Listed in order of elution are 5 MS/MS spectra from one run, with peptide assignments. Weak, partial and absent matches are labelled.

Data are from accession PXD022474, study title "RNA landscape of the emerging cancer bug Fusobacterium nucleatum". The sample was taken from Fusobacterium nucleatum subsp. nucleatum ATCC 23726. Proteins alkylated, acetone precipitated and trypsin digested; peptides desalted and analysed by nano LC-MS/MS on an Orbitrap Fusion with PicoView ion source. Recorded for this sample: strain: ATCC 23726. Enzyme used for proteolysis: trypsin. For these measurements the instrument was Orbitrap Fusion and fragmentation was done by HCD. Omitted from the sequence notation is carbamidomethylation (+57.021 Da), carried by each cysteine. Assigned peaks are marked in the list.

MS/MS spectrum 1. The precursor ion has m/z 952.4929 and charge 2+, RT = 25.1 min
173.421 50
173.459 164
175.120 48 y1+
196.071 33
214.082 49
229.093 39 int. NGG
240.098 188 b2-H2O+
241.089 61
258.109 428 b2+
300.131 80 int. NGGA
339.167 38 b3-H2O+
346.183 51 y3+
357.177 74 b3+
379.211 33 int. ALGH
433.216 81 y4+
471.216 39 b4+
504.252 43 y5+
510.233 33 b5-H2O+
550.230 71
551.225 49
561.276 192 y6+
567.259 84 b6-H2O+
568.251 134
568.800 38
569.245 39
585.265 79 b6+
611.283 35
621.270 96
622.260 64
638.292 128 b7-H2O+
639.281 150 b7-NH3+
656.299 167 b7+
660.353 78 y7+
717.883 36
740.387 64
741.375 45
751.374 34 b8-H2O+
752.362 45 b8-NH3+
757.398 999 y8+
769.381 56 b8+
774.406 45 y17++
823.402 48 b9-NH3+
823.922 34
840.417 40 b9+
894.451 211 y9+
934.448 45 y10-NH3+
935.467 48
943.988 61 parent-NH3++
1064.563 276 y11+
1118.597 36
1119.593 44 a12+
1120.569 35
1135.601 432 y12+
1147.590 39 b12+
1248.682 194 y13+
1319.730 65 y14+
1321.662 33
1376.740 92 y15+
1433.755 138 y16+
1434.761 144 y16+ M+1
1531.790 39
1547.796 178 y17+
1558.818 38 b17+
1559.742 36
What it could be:
#1 [Acetyl]-TNVNGGAIALGHPVGASGNR (confidence 60%)

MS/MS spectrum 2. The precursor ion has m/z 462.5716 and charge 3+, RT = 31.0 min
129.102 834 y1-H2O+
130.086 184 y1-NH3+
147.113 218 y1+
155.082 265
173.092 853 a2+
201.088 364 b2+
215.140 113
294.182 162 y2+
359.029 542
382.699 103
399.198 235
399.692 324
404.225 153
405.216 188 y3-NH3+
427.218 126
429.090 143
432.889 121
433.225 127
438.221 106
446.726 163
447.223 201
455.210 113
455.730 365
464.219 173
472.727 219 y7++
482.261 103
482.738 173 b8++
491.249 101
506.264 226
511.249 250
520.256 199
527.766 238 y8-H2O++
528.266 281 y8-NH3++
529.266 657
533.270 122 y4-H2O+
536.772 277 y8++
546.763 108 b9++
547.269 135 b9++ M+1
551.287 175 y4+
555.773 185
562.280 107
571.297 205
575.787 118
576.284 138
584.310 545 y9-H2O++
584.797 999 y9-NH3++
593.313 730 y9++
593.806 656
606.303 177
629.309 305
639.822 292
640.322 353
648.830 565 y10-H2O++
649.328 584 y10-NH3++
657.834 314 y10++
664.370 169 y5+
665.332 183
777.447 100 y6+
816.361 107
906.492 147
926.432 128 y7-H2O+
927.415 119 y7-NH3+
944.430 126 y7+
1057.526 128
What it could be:
#1 AEIKELLEQFK plus a calcium ion in place of two protons (+37.947 Da), site not determined (confidence 90%)

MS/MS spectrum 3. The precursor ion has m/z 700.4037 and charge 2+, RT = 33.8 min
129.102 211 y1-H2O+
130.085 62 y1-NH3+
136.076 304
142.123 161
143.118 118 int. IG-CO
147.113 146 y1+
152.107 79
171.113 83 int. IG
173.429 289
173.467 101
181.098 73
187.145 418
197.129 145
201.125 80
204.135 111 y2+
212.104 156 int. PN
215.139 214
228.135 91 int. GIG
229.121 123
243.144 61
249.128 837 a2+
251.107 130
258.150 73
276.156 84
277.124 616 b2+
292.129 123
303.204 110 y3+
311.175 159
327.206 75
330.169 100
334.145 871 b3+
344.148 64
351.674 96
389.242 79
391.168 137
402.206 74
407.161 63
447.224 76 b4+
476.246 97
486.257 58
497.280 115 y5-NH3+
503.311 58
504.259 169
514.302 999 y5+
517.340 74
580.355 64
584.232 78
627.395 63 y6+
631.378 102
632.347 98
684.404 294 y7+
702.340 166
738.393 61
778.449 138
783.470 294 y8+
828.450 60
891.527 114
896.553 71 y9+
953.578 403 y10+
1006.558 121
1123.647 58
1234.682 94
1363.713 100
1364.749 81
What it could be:
#1 M[Dioxidation]IGIGIVGLPNVGK (confidence 85%)
Calculated mass: 1398.7905 Da; Precursor mass error: +1.7 ppm; Intensity explained: 53%

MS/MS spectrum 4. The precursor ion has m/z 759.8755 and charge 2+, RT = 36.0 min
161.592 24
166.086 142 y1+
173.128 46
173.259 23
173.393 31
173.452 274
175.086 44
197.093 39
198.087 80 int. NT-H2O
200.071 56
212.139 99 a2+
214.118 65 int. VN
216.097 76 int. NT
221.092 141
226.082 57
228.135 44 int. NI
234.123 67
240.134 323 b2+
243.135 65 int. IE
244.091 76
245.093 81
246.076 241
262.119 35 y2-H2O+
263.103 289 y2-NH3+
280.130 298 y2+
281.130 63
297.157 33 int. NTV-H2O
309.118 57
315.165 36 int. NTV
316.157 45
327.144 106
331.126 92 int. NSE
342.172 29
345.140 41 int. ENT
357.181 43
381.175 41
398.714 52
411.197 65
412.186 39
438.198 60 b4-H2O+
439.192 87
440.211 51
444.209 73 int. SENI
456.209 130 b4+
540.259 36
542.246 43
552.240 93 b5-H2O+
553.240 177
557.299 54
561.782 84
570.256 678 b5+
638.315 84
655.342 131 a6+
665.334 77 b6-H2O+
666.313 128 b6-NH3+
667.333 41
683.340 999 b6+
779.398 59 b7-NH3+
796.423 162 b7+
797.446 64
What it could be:
#1 [Delta:H(2)C(2)]-VNSENIIENTVNF (confidence 90%)
Calculated mass: 1517.7362 Da; Precursor mass error: +0.2 ppm; Intensity explained: 64%

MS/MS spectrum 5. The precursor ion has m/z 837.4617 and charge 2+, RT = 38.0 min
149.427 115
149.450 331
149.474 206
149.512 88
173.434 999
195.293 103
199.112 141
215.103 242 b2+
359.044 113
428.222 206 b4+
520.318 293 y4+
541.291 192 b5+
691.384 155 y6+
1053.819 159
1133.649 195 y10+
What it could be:
#1 [Acetyl]-TAVNLLESLGNPIYK (confidence 35%)